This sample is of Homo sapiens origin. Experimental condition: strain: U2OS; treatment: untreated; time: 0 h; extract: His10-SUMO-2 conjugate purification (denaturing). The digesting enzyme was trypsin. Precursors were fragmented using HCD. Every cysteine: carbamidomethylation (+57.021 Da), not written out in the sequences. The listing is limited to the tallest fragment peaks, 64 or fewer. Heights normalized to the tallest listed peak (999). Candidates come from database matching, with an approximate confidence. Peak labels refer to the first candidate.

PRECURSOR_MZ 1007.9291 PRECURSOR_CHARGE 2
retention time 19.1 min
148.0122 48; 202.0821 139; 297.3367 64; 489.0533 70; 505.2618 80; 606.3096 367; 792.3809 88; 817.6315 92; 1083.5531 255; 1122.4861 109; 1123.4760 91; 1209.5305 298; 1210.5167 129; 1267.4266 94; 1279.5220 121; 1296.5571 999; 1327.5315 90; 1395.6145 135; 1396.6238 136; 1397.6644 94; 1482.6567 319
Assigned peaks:
b2+	202.0821
y4+	505.2618
y5+	606.3096
y7+	792.3809
y10+	1122.4861
y11+	1209.5305
y12-NH3+	1279.5220
y12+	1296.5571
y13+	1395.6145
y13+ M+1	1396.6238
y14+	1482.6567
Rank 1: NSDSQSVSSNTDADTTQEK isolated at M+1, fairly high
Explained intensity: 73%
Bond coverage: 9 of 18
Protein: Histone-lysine N-methyltransferase KMT5B (KMT5B, Q4FZB7)
Protein positions: 370-388
Species: Homo sapiens
Precursor neutral mass: 2013.844 Da (M+1 peak)